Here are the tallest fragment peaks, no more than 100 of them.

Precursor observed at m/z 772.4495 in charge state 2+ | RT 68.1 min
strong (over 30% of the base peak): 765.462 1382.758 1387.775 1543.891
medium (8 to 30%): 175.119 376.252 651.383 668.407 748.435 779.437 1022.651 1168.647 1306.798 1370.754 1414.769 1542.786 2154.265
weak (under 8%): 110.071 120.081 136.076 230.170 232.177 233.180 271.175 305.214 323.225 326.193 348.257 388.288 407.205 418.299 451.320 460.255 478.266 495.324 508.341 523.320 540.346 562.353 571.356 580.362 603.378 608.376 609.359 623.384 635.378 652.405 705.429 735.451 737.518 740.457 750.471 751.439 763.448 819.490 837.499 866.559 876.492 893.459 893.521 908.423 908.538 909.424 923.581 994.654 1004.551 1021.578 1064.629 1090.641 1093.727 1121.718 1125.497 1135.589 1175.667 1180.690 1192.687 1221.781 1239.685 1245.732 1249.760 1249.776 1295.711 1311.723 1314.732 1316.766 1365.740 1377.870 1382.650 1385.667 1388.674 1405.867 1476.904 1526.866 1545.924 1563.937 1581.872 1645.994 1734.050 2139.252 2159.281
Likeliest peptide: (tmtpro)-AFQQPPPSVLR [0.99]
PTMs: a TMTpro tag on the N-terminus
Formula: C65[13C]7H115N17[15N]2O18
Error: +0.1 ppm
Intensity explained: 40%
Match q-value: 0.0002
Protein: 3',5'-cyclic-AMP phosphodiesterase 4A (Pde4a, P54748)
Protein's organism: Rattus norvegicus
Stretches of unproven order: P7-L10
Assigned peaks: y(1) 175.119 | y(5) 571.356 | y(6) 668.407 | y(7) 765.462 | y(8) 893.521 | y(9) 1021.578 | y(10) 1168.647 | b(1) 376.252 | b(2) 523.320 | b(3) 651.383 | b(4) 779.437 | b(5) 876.492 | y(2)-NH3 271.175 | y(6)-NH3++ 326.193 | y(7)-NH3 748.435 | y(9)-NH3 1004.551 | a(1) 348.257 | a(2) 495.324 | a(3) 623.384 | a(4) 751.439 | prec-H2O++ 763.448 | prec 1543.891 | internal PPPSV 478.266 | immonium F 120.081 | cleaved tag 305.214

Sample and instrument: Origin (species): Rattus norvegicus. Sample conditions: material: hippocampus; time: young adult (8 weeks old at start); tmt mix: ethanol gavage and water gavage rats; fraction: 8. Proteins were subjected to digestion with trypsin. Note that the instrument was Q Exactive HF.